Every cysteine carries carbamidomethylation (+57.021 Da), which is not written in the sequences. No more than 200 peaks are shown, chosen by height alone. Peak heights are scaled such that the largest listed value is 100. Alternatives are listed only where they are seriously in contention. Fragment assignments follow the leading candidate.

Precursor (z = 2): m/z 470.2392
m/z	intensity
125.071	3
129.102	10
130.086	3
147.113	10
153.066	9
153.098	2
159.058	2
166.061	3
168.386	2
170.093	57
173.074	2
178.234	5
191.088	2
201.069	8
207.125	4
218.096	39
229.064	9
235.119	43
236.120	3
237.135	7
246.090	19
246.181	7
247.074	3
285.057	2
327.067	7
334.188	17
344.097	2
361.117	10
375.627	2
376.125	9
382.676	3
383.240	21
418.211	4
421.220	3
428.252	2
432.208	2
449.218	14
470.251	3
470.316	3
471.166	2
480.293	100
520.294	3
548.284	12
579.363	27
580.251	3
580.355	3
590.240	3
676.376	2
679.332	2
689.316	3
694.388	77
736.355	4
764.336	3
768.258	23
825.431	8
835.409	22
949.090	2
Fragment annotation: 129.10 -> y1-H2O+, 130.09 -> y1-NH3+, 147.11 -> y1+, 207.13 -> int PH-CO, 218.10 -> a2+, 229.06 -> b2-NH3+, 235.12 -> int PH, 236.12 -> int PH 13C, 237.14 -> int HV, 246.09 -> b2+, 246.18 -> y2+, 247.07 -> int MD, 334.19 -> int VPH, 361.12 -> b3+, 383.24 -> y3+, 480.29 -> y4+, 579.36 -> y5+, 676.38 -> y6-H2O+, 694.39 -> y6+, 825.43 -> y7+
Ranking:
  NMDVPHVK 0.99
Chemical formula: C40H66N12O12S
Calculated mass: 938.4644 Da
Precursor error: -0.6 ppm
Intensity explained: 64%
Backbone bonds with an ion: 7 of 7
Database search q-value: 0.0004
Protein match: Eukaryotic translation initiation factor 5A (eIF-5A, P62925)
Location: 80-87
Taxon: Spodoptera frugiperda
Precursor neutral mass: 938.464 Da

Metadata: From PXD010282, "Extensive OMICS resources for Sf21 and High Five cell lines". The study covers Spodoptera frugiperda and Trichoplusia ni. Sample conditions: strain: High Five; material: cells; extract: tryptic peptides, high pH reversed-phase prefractionated; method: MaxQuant Andromeda peak list, HCD FTMS. enzyme=trypsin. These are deconvoluted peaks, so an ion of higher charge, the precursor included, can appear at its 1+ m/z.